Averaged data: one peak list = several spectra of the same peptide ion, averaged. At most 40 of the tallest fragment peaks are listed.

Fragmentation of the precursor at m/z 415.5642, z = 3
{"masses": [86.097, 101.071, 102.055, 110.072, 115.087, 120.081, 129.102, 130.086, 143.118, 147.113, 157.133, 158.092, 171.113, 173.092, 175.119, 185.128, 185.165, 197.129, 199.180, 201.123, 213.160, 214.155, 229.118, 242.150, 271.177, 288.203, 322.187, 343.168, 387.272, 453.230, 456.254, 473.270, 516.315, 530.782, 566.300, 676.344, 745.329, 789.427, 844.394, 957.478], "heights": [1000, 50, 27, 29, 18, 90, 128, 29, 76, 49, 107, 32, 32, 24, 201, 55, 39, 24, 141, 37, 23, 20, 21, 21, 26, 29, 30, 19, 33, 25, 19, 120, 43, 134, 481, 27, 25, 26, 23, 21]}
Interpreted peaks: 175.119 y1; 288.203 y2; 387.272 y3; 516.315 y4; 676.344 y5; 789.427 y6; 473.270 y7++; 530.782 y8++; 566.300 y9++; 185.128 b2; 456.254 b4; 957.478 b8; 158.092 y1-NH3; 271.177 y2-NH3; 157.133 a2; 185.165 int. VI-CO; 201.123 int. EV-CO; 213.160 int. VI; 229.118 int. EV; 343.168 int. ADR; 86.097 L/I immonium; 102.055 E immonium
Proposed peptides:
- IADRLC[Carbamidomethyl]EVIR	very strong, 99%
PTMs: carbamidomethylation on C6
Elemental formula: C52H93N17O16S
Theoretical neutral mass: 1243.6707 Da
Share of listed intensity explained: 75%
Bonds covered: 9 of 9
Source protein: Sigma-E factor regulatory protein RseB (rseB, P0AFX9)
Stretches of unproven order: none

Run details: The biological material was derived from Escherichia coli. Precursor fragmentation: HCD.